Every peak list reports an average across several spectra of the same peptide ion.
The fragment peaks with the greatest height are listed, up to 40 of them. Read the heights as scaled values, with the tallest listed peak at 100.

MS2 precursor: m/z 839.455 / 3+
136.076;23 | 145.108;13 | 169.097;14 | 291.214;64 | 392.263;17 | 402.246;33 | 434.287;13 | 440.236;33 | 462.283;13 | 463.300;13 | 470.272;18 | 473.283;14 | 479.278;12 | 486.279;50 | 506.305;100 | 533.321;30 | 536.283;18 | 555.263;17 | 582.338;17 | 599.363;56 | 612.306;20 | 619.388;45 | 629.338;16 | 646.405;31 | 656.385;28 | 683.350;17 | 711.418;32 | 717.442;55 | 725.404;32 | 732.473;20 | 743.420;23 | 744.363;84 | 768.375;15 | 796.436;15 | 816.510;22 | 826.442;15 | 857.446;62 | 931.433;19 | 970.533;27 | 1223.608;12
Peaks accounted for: {"imm Y": 136.076, "whole tag": 145.108, "a3": 473.283, "y9-17^2+": 555.263, "y10^2+": 612.306, "b4": 629.338, "y5": 711.418, "b5": 744.363, "y6": 826.442, "b6": 857.446, "b7": 970.533, "y10": 1223.608}
Top hit: (itraq4)-ENLQDLLPILPNADDYFLLR
Match probability: 0.90
Modifications: an iTRAQ 4-plex tag on the N-terminus
Calculated mass: 2515.3444 Da
Intensity explained: 29%
Bond coverage: 7 of 19

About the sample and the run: Source species: Plasmodium falciparum. Dissociation method: HCD.